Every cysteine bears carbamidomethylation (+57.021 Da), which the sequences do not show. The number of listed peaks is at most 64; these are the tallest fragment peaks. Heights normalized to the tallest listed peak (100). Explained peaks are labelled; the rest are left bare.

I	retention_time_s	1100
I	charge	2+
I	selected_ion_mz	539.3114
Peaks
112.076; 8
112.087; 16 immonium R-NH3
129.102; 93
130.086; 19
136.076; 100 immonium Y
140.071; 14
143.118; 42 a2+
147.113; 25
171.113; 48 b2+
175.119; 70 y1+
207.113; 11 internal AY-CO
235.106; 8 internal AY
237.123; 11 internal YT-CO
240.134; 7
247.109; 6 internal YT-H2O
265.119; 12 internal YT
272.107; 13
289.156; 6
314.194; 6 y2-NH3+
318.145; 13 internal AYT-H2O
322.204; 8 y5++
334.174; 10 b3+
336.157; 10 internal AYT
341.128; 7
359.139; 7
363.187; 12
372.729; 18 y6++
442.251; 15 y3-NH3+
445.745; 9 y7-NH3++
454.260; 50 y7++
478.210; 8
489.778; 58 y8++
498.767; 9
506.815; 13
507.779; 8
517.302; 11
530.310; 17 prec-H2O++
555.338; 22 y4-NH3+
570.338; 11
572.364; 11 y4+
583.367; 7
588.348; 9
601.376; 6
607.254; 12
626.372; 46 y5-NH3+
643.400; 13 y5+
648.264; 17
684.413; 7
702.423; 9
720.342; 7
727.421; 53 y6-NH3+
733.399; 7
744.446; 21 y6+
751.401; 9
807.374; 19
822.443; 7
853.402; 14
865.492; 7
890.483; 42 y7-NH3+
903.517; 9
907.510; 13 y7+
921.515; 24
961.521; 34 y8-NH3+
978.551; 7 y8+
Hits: {"VAYTAIQRR": 0.99}
Modifications: none; Chemical formula: C47H80N16O13; Monoisotopic mass: 1076.6091 Da; Error: -0.8 ppm; Intensity explained: 64%; Bond coverage: 6 of 8; Measured neutral mass: 1076.608 Da; Order not shown by the fragments: I6-R8

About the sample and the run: Conditions of this sample: run type: standard. Method used for fragmentation: HCD. The sample consists of synthetic peptides.